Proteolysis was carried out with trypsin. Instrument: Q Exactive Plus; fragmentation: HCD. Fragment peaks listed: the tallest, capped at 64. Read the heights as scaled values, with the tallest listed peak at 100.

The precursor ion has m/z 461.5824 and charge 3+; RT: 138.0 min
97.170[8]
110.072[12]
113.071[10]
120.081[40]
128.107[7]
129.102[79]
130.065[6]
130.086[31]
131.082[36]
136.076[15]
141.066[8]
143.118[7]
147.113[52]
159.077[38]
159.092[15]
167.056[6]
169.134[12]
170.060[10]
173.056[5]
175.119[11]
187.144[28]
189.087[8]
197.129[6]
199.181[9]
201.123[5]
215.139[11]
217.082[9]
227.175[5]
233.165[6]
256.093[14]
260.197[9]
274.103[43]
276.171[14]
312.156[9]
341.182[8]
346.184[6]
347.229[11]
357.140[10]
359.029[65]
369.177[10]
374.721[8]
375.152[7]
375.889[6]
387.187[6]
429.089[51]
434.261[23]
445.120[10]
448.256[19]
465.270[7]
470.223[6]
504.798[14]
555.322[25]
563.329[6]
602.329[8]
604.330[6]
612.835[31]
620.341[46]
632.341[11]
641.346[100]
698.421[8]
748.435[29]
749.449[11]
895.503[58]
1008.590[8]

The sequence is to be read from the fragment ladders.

The neutral mass is 1381.725 Da for the 3+ precursor at m/z 461.5824.

The y ions, taken from the C-terminus, build up from water plus a proton (19.018):
y1 147.113: +128.095 = K
y2 260.197: +113.084 = L/I
y3 347.229: +87.032 = S
y4 434.261: +87.032 = S
y5 620.341: +186.080 = W
y6 748.435: +128.094 = K
y7 895.503: +147.068 = F
y8 1008.590: +113.087 = L/I
End of the y ladder to MH+: 374.14 = a gap of unknown composition

The b-ion series, read from the N-terminus, with a start of 1.007 (one proton):
b2 159.077: +158.070 = a gap (could be A + S, or G + T, in either order)
b3 274.103: +115.026 = D
b4 375.152: +101.049 = T

The steps fix <gap 158.070>DTLFKWSSLK, where a mass stands for residues that they leave open. L stands for leucine or isoleucine, which have the same mass.

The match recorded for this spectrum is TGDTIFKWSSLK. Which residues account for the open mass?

The gap of 158.070 is TG, calculated 158.069.
Peptide mass: 1381.724 Da (calculated).

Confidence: 0.99
Fragment annotation: 120.08 = F immonium | 129.10 = y1-H2O | 130.09 = y1-NH3 | 131.08 = a2 | 141.07 = b2-H2O | 147.11 = y1 | 159.08 = b2 | 159.09 = W immonium | 173.06 = int. GD | 187.14 = int. TI-CO | 189.09 = int. DT-CO | 197.13 = int. TI-H2O | 201.12 = int. SL | 215.14 = int. TI | 217.08 = int. DT | 256.09 = b3-H2O | 260.20 = y2 | 274.10 = b3 | 276.17 = int. FK | 347.23 = y3 | 357.14 = b4-H2O | 374.72 = y6 2+ | 375.15 = b4 | 387.19 = int. GDTI | 434.26 = y4 | 448.26 = y7 2+ | 470.22 = b5-H2O | 504.80 = y8 2+ | 555.32 = y9 2+ | 602.33 = y5-H2O | 612.84 = y10 2+ | 620.34 = y5 | 632.34 = y11-H2O 2+ | 641.35 = y11 2+ | 748.44 = y6 | 895.50 = y7 | 1008.59 = y8